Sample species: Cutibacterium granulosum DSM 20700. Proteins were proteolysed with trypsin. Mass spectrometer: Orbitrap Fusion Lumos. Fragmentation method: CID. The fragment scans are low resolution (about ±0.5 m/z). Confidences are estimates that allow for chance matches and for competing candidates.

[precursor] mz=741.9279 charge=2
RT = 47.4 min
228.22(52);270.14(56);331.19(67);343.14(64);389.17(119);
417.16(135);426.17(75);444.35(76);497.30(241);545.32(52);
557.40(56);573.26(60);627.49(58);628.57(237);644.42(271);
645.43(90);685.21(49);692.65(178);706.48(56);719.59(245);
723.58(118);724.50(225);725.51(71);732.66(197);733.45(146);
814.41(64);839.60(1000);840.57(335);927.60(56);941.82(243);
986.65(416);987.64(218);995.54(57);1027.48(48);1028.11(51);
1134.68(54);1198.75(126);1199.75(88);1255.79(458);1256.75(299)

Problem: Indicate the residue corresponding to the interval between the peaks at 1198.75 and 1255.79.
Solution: The step is 57.04; glycine (G) has residue mass 57.02 and matches it.

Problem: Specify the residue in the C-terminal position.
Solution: Arginine, written R.

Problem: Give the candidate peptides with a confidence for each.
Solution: VKGPDFPGGALIVGR (prob. 99%)

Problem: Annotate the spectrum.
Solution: b2 = 228.22 | y3 = 331.19 | y4 = 444.35 | b5 = 497.30 | y5 = 557.40 | b6-NH3 = 627.49 | y6 or y13^2 = 628.57 | b6 = 644.42 | b6 isotope = 645.43 | y14^2 = 692.65 | b7-H2O = 723.58 | b7-NH3 or y8-H2O = 724.50 | y9 = 839.60 | y9 isotope = 840.57 | y10 = 986.65 | y10 isotope = 987.64 | b12-H2O = 1134.68 | y12 = 1198.75 | y12 isotope = 1199.75 | y13 = 1255.79 | y13 isotope = 1256.75

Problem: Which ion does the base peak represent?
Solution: The peak at m/z 839.60 comes from y9, that is, the last 9 residues (PGGALIVGR), charge 1+.

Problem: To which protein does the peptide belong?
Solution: DNA gyrase subunit A (gyrA, U1FDX8), residues 234 to 248.

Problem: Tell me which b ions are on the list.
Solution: b2, b5 and b6.

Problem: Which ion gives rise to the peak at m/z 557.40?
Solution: That peak, m/z 557.40, is y5: the last 5 residues (LIVGR), charge 1+.